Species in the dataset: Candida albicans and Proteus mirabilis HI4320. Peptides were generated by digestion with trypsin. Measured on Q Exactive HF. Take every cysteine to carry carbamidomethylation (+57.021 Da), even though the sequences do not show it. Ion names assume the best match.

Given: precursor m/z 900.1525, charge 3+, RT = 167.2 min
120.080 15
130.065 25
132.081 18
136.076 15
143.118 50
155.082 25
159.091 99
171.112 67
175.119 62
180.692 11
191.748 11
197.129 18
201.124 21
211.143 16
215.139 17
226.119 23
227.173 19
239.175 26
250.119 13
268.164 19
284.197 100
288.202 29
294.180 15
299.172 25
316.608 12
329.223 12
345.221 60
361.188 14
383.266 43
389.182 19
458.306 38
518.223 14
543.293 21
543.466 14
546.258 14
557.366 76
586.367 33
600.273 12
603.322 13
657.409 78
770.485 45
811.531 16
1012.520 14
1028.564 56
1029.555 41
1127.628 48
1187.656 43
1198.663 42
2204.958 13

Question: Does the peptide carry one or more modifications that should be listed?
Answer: No.

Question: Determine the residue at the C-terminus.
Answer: Arginine, symbol R.

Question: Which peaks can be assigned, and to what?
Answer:
mz,ion
175.12,y1
288.20,y2
345.22,y3
458.31,y4
586.37,y5
657.41,y6
770.49,y7
1028.56,y9
1127.63,y10
1198.66,y11
171.11,b2
284.20,b3
383.27,b4
543.29,b5
143.12,a2
155.08,int. GP
201.12,int. SI
299.17,int. QLG

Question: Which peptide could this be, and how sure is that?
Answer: AVIVCSTGIGGPSTSIAVEELAQLGIR, probability 99%

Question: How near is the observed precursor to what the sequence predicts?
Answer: theoretical_mz=900.1530; error=-0.5 ppm.

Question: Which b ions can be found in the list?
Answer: b2, b3, b4 and b5.